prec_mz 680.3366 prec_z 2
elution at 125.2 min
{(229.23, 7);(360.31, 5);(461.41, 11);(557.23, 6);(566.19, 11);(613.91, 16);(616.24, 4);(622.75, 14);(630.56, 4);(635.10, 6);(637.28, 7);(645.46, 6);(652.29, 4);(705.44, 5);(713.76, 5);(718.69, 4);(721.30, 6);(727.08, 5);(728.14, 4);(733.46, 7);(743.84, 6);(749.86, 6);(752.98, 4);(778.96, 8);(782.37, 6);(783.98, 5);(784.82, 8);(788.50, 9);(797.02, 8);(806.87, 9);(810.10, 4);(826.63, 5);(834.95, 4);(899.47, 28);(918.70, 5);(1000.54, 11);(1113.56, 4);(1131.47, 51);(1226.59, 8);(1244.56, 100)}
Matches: {"DLMTPTQMNVLP": "55%", "LDMTPTQMNVLP": "40%"}
Neutral mass: 1358.659 Da
Annotated peaks under the best match:
* 360.31 = b3
* 461.41 = b4
* 899.47 = y8
* 1000.54 = y9
* 1131.47 = y10 or b10
* 1226.59 = b11-H2O or y11-H2O
* 1244.56 = y11 or b11

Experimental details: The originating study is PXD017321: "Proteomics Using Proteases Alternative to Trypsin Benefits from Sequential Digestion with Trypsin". The analysed material came from Schizosaccharomyces pombe OY26. The sample: strain: oy26; material: whole cell lysate; extract: in-gel digest with AspN. The proteins had been digested by Asp-N. Instrument: LTQ Orbitrap Elite (fragmentation by CID). MS2 resolution: low (0.5 m/z tolerance).